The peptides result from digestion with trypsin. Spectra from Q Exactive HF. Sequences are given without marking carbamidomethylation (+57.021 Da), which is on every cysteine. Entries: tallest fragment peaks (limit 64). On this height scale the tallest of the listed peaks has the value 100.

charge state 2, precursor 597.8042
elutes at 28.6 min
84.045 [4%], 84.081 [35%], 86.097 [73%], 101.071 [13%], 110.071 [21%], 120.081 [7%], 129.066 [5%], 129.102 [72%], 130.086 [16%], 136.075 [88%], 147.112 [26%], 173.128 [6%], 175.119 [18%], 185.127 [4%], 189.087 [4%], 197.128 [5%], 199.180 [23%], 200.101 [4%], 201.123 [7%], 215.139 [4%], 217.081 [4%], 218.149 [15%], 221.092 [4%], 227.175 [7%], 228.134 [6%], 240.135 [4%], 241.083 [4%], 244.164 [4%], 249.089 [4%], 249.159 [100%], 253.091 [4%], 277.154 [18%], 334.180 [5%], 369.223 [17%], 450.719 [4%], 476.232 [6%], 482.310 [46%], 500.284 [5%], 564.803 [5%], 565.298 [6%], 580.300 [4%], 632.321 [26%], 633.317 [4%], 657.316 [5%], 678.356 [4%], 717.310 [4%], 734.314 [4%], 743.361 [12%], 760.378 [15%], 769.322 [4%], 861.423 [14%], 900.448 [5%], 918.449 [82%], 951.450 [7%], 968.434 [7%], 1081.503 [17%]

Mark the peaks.
| m/z | ion |
|---|---|
| 249.159 | a(2) |
| 136.075 | imm Y |
| 918.449 | y(9) |
| 86.097 | imm L/I |
| 129.102 | y(1)-H2O |
| 84.081 | imm K-NH3 |
| 147.112 | y(1) |
| 632.321 | y(6) |
| 277.154 | b(2) |
| 1081.503 | y(10) |
| 130.086 | y(1)-NH3 |
| 760.378 | y(7) |
| 218.149 | y(2) |
| 861.423 | y(8) |
| 101.071 | imm Q |
| 743.361 | y(7)-NH3 |
| 201.123 | y(2)-NH3 |
| 476.232 | y(4) |
| 334.180 | b(3) |
| 900.448 | y(9)-H2O |
| 84.045 | imm E-H2O |
| 221.092 | int. YG |
| 450.719 | y(9)-H2O++ |

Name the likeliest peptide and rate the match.
LYGTQGVEEAK
Estimated confidence: confident

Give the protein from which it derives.
Sugar phosphate phosphatase (100121092, A0A7M7G664), residues 65 to 75.

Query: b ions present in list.
b2 and b3.

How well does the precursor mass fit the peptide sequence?
Computed m/z 597.8037, giving +0.9 ppm error.